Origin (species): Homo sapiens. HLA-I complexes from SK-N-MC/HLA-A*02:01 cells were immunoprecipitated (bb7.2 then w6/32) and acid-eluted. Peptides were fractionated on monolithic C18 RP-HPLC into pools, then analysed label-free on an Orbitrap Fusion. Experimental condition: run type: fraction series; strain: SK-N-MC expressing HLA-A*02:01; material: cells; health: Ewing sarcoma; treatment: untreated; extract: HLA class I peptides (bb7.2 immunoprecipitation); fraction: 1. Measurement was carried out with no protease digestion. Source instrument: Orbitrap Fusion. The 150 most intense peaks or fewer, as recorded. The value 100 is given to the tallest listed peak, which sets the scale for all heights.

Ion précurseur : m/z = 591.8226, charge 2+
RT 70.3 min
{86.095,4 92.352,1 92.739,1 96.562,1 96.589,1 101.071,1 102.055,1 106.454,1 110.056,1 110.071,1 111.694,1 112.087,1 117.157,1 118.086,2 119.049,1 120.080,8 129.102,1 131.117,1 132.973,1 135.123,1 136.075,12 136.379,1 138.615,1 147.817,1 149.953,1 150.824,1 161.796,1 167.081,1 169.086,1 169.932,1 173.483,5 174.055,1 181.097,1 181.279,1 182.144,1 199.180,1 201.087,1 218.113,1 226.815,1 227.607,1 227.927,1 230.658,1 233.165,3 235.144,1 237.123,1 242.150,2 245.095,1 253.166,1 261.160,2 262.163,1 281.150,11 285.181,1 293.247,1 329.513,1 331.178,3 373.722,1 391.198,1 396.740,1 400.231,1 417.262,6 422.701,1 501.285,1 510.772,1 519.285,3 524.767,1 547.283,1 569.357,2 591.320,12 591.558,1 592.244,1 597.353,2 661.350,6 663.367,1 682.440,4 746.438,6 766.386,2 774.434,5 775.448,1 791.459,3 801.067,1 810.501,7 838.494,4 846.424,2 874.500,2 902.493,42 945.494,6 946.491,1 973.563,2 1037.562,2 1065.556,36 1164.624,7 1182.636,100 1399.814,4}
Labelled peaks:
1182.64 → precursor+
902.49 → b7+
1065.56 → b8+
136.08 → Imm-Y
281.15 → y2+
120.08 → Imm-F
417.26 → b3+
661.35 → b5+
746.44 → a6+
774.43 → b6+
86.10 → Imm-L/I
838.49 → b7-CH4SO+
331.18 → b5++
233.17 → a2+
874.50 → a7+
597.35 → b5-CH4SO+
261.16 → b2+
242.15 → internal LQ
118.09 → y1+
1037.56 → a8+
766.39 → y6+
245.10 → internal PM(ox)
391.20 → y3-H2O+
524.77 → b8-NH3++
101.07 → Imm-Q
400.23 → b3-NH3+
112.09 → Imm-R-NH3
262.16 → b2+ isotope
Candidate sequences:
1) FLRPM(ox)LQYV (prob. 0.99)
Elemental formula: C56H87N13O13S
Monoisotopic mass: 1181.6267 Da
Error: +3.3 ppm
Share of listed intensity explained: 74%
Backbone bonds with an ion: 6 of 8
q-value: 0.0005
From protein: Importin-5 (IPO5, O00410)
Residues: 906-914
Measured neutral mass: 1181.631 Da
Residues the ladder does not order: F1-L2, P4-M5